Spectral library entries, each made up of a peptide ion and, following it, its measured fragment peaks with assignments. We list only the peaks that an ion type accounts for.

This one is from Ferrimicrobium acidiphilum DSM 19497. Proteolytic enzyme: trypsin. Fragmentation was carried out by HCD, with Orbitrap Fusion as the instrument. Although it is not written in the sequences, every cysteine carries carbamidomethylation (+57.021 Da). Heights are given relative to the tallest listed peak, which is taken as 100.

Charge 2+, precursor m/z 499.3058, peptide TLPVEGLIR
[
  392.239[100] [y7^2]
  783.472[70] [y7]
  187.143[34] [a2]
  587.350[29] [y5]
  686.420[15] [y6]
  215.138[10] [b2]
  197.128[10] [b2-H2O]
  458.308[7] [y4]
  326.170[2] [internal PVE]
  175.119[2] [y1]
]
Chance of being right: 0.99

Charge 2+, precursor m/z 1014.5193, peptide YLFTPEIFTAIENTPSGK
[
  1503.771[100] [y14]
  1164.595[36] [y11]
  277.155[25] [b2]
  752.391[22] [y14^2]
  249.161[17] [a2]
  1017.521[17] [y10]
  525.275[16] [b4]
  732.354[14] [y7]
  1604.816[13] [y15]
  424.223[13] [b3]
  388.220[13] [y4]
  803.419[12] [y15^2 iso1]
  1277.677[11] [y12]
  916.471[11] [y9]
  802.921[9] [y15^2]
  845.436[9] [y8]
  1005.511[8] [prec-H2O^2]
  1751.881[6] [y16]
  340.190[6] [internal PEI]
  249.125[6] [internal FT]
  603.309[5] [y6]
]
Chance of being right: 0.99

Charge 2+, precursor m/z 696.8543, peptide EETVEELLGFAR
[
  934.500[100] [y8]
  805.463[56] [y7]
  450.248[36] [y4]
  676.416[33] [y6]
  1033.572[31] [y9]
  563.330[26] [y5]
  1134.611[23] [y10]
  342.129[23] [b3-H2O]
  916.484[18] [y8-H2O]
  259.092[15] [b2]
  231.097[14] [a2]
  201.123[12] [internal TV]
  173.128[10] [internal TV-CO]
  175.119[10] [y1]
]
Chance of being right: 0.99

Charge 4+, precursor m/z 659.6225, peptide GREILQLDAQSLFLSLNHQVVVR
[
  756.441[100] [y13^2]
  697.402[74] [b6]
  656.884[72] [y11^2 iso1]
  656.384[60] [y11^2]
  820.473[45] [y14^2]
  713.427[43] [y12^2 iso1]
  582.848[43] [y10^2]
  569.344[41] [b5]
  812.458[40] [y14-NH3^2 iso1]
  856.491[39] [y15^2 iso1]
  913.502[39] [y16^2]
  925.513[33] [b8]
  811.962[32] [y14-NH3^2]
  456.260[30] [b4]
  996.548[28] [b9]
  855.983[28] [y15^2]
  712.927[26] [y12^2]
  970.045[25] [y17^2]
  1051.600[25] [y9]
  810.487[24] [b7]
  526.309[23] [y9^2]
  851.484[16] [y7]
  904.992[13] [y16-NH3^2]
  737.441[13] [y6]
  1164.681[12] [y10]
  463.263[12] [b8^2]
  811.478[12] [y14-H2O^2]
  1311.761[11] [y11]
  1124.612[11] [b10]
  847.480[11] [y15-NH3^2]
  349.203[10] [b6^2]
  1193.649[10] [b11-H2O]
  600.386[10] [y5]
  229.118[9] [internal LD]
  242.149[8] [internal LQ]
  373.261[8] [y3]
  498.781[8] [b9^2]
  405.740[8] [b7^2]
]
Chance of being right: 0.99